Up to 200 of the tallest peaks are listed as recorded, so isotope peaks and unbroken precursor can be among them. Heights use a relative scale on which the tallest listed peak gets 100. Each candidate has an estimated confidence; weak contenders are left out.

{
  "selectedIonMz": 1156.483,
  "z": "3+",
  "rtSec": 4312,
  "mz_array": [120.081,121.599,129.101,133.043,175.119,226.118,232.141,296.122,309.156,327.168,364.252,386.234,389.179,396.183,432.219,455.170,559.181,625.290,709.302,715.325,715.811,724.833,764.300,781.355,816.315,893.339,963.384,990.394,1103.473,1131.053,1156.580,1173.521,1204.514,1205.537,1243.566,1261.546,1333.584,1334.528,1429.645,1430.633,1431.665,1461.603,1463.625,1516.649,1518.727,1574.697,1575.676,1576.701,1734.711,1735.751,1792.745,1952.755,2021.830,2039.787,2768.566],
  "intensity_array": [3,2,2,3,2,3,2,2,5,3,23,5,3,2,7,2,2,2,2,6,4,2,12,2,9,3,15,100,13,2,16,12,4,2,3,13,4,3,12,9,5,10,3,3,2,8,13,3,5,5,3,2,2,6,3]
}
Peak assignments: immonium F (120.081), immonium C(cam) (133.043), y1 (175.119), internal APG (226.118), y2 (232.141), internal PAGT (327.168), internal APGY (389.179), y4 (432.219), internal PEGC(+57.02)D (559.181), y14^2 (715.325), y7 (764.300), b7 (816.315), y8 (893.339), b8 (963.384), y9 (990.394), y10 (1103.473), b10 (1173.521), y11 (1204.514), y12 (1261.546), y14 (1429.645), b12 (1461.603), y15 (1516.649), b13 (1574.697), b14 (1734.711)
What it could be:
1. C(+39.99)APGYFHFPLC(+57.02)QLC(+57.02)GC(+57.02)SPAGTLPEGC(+57.02)DEAGR, probability 65%
Precursor neutral mass: 3466.427 Da

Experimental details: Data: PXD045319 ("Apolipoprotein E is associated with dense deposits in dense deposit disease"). Origin (species): Homo sapiens. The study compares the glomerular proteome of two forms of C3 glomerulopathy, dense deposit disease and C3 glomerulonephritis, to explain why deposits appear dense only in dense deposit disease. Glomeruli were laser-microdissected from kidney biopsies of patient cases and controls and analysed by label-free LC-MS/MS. Experimental condition: material: laser-microdissected glomeruli (FFPE kidney biopsy). The proteins had been digested by trypsin.